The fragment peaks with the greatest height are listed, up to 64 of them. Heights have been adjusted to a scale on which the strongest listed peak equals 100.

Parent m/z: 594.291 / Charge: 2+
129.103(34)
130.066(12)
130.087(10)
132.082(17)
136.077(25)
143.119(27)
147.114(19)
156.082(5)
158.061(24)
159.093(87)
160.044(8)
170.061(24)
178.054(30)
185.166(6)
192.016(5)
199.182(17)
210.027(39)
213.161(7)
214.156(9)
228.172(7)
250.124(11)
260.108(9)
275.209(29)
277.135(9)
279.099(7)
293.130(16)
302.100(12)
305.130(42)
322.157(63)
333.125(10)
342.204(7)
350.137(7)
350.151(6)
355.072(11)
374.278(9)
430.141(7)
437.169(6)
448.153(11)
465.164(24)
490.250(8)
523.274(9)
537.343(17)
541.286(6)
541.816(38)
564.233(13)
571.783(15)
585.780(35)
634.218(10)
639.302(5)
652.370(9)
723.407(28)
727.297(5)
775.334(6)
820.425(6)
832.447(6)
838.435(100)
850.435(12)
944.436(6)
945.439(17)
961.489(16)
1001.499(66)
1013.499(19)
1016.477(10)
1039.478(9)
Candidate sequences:
1) WYDADYVKK - near certain
PTMs: none
Elemental formula: C57H78N12O16
Calculated monoisotopic mass: 1186.5659 Da
Bond coverage: 8 of 8
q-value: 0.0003
Protein match: Nitrite oxidoreductase subunit A (narG, Q1PZD8)
Position in protein: 371-379
Neutral mass: 1186.567 Da
Residues whose order the peaks leave open: none
Fragment assignments:
838.435 y7
159.093 imm W
1001.499 y8
322.157 a2
585.780 p-NH3++
129.103 y1-H2O
275.209 y2
723.407 y6
136.077 imm Y
465.164 internal-YDAD
147.114 y1
537.343 y4
302.100 internal-DAD
130.087 y1-NH3
652.370 y5
374.278 y3
228.172 internal-VK
279.099 internal-YD
350.137 internal-YDA
820.425 y7-H2O
350.151 b2

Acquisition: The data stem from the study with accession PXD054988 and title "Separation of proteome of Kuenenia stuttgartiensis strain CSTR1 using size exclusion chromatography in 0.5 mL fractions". Species of origin: Candidatus Kuenenia stuttgartensis. The sample: run type: fraction series; strain: CSTR1; material: cell extract; extract: size exclusion fraction F3 (0.5 mL); fraction: F3. The enzyme used for digestion was trypsin. Precursors were fragmented using HCD; instrument: Orbitrap Fusion.